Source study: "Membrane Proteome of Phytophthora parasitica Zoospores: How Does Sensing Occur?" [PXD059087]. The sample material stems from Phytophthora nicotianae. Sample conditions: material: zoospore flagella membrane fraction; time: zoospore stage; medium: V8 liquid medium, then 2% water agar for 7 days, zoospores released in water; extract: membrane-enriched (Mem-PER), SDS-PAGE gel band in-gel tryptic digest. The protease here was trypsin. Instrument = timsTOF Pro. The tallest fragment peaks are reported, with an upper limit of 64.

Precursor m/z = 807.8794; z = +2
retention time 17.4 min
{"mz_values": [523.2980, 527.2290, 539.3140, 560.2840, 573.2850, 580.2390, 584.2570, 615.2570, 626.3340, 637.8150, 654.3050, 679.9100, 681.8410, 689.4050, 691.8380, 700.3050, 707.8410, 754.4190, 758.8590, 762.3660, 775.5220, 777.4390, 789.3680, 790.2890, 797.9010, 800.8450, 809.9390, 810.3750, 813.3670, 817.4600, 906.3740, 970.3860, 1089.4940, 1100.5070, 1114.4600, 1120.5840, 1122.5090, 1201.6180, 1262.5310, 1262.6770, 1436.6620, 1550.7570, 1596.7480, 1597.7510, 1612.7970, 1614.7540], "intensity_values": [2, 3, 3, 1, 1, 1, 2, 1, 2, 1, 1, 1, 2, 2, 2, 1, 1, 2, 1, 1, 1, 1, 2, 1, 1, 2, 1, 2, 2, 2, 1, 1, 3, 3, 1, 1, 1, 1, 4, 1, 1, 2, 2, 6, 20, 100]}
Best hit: M(ox)HELGYNLYTTEK [90%]
Molecular formula: C71H107N17O24S
Theoretical neutral mass: 1613.7396 Da
Error: +2.9 ppm
Share of listed intensity explained: 54%
Cleavages seen: 3 of 12
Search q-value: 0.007
Residues the ladder does not order: M1-E3, Y6-K13
Peak annotations: 1201.6180 (y10), 527.2290 (b4), 584.2570 (b5), 1614.7540 (p)